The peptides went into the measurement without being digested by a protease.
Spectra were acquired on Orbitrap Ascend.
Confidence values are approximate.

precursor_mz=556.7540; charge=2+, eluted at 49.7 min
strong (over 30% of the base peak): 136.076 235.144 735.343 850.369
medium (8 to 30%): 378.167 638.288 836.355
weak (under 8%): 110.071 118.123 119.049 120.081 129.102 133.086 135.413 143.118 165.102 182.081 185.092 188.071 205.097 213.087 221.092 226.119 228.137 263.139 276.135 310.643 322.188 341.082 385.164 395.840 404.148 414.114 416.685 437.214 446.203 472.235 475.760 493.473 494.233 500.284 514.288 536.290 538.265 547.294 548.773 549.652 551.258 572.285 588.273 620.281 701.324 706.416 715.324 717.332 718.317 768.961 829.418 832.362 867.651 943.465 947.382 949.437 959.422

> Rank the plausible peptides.
YVDPSGGDRF
ID confidence: 99%

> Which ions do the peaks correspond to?
120.081 = imm F, 136.076 = imm Y, 185.092 = int PS, 213.087 = int DP, 235.144 = a2+, 263.139 = b2+, 276.135 = y5++, 310.643 = y6-H2O++, 322.188 = y2+, 378.167 = b3+, 416.685 = y8-H2O++, 437.214 = y3+, 494.233 = y4+, 551.258 = y5+, 620.281 = y6-H2O+, 638.288 = y6+, 717.332 = y7-H2O+, 718.317 = y7-NH3+, 735.343 = y7+, 832.362 = y8-H2O+, 850.369 = y8+, 949.437 = y9+

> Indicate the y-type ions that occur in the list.
y2, y3, y4, y5, y6, y7, y8 and y9.

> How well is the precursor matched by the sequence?
Using the theoretical m/z of 556.7540, one obtains an error of 0.0 ppm.

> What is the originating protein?
Mothers against decapentaplegic homolog 4 (SMAD4, Q13485), residues 353 to 362.

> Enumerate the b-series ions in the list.
b2 and b3.